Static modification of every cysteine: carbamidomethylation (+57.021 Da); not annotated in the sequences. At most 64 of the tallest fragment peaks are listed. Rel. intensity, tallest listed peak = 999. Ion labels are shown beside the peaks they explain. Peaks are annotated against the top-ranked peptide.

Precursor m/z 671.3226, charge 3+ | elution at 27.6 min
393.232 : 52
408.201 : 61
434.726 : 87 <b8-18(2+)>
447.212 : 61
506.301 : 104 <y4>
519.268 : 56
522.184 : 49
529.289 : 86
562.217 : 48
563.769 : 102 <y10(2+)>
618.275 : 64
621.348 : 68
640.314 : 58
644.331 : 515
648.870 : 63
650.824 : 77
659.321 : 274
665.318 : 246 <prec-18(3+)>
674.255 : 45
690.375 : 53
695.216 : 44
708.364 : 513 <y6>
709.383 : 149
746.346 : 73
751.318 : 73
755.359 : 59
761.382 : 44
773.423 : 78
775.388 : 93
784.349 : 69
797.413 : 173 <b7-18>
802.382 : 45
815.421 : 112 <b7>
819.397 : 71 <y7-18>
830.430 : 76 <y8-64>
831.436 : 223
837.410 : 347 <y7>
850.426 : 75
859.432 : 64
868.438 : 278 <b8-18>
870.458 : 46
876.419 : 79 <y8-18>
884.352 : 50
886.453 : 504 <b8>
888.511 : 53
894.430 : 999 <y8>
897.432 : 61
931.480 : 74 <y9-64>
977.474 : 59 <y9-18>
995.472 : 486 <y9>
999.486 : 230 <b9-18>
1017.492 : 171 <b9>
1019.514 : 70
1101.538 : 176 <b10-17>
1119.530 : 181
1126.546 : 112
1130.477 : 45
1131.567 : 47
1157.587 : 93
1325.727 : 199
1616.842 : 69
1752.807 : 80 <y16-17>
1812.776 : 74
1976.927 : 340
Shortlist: {"ELKLDESAMTGESDLM(+15.99)VK": "good, 90%"}
Theoretical neutral mass: 2010.9490 Da
Error: -1.5 ppm
Explained intensity: 54%
Neutral mass: 2010.946 Da
Residues whose order the peaks leave open: E1-S7, S13-D14, L15-K18

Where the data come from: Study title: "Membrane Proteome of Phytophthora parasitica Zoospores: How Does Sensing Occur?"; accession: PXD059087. The origin of the sample is Phytophthora nicotianae. Sample details: material: zoospore flagella membrane fraction; time: zoospore stage; medium: V8 liquid medium, then 2% water agar for 7 days, zoospores released in water; extract: membrane-enriched (Mem-PER), SDS-PAGE gel band in-gel tryptic digest. Proteolytic enzyme: trypsin. The instrument was timsTOF Pro.